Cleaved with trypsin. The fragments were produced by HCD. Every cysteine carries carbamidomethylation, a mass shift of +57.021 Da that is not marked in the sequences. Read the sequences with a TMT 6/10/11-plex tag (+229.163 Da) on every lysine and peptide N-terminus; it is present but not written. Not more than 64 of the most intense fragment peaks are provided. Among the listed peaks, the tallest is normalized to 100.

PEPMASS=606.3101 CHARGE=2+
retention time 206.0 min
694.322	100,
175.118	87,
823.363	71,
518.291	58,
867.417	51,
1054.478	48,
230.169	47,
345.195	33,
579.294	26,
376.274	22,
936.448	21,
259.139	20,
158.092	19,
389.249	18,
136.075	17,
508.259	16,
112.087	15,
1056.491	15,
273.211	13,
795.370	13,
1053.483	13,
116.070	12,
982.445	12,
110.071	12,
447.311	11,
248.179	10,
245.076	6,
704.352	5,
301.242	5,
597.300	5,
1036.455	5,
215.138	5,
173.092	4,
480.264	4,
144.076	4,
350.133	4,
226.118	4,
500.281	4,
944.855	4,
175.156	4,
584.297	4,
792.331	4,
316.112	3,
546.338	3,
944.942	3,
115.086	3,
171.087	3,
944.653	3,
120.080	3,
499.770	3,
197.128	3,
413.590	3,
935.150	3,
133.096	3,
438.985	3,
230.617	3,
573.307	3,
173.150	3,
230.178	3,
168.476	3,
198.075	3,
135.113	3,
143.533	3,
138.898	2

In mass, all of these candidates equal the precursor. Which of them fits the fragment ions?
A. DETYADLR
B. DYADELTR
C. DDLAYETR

B
Matched ions (b and y): 3 for A, 11 for B and 5 for C.

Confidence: confident, 99%
Ions assigned:
112.087,R-NH3 immonium
136.075,Y immonium
158.092,y1-NH3
175.118,y1
197.128,int. LT-H2O
215.138,int. LT
230.169,cleaved tag
245.076,int. DE
259.139,y2-NH3
316.112,int. ADE
345.195,b1
350.133,int. YAD
389.249,y3
480.264,a2
500.281,y4-H2O
508.259,b2
518.291,y4
579.294,b3
597.300,precursor-H2O++
694.322,b4
704.352,y6
795.370,a5
823.363,b5
867.417,y7
936.448,b6